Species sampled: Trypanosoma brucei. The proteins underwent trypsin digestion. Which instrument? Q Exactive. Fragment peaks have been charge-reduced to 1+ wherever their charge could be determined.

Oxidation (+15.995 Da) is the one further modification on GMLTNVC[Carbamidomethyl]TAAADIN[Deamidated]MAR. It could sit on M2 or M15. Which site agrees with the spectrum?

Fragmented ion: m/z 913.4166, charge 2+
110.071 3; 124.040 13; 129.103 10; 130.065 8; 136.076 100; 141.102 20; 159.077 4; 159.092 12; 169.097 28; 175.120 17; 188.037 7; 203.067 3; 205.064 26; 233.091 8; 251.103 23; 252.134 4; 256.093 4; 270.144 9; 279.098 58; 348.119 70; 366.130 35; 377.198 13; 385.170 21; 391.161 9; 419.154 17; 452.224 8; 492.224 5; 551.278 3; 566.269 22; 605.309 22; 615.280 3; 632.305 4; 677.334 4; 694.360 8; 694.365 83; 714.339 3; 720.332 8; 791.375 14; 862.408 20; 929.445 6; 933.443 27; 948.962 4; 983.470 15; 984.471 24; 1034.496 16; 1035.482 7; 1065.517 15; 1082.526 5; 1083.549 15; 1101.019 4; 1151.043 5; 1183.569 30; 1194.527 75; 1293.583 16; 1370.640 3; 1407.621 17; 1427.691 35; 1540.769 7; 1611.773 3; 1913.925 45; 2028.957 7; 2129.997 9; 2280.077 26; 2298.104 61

The peptide is GM[Oxidation]LTNVC[Carbamidomethyl]TAAADIN[Deamidated]MAR; the site is M2. M2 fits b2 at 205.064, y9 at 933.443 and y11 at 1194.527; the alternative, M15, fails to.

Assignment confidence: 0.99
Fragment matches: 175.120 = y1; 205.064 = b2; 377.198 = y3; 492.224 = y4; 605.309 = y5; 615.280 = b6-NH3; 632.305 = b6; 720.332 = y6; 791.375 = y7; 862.408 = y8; 933.443 = y9; 1034.496 = y10; 1194.527 = y11; 1293.583 = y12; 1407.621 = y13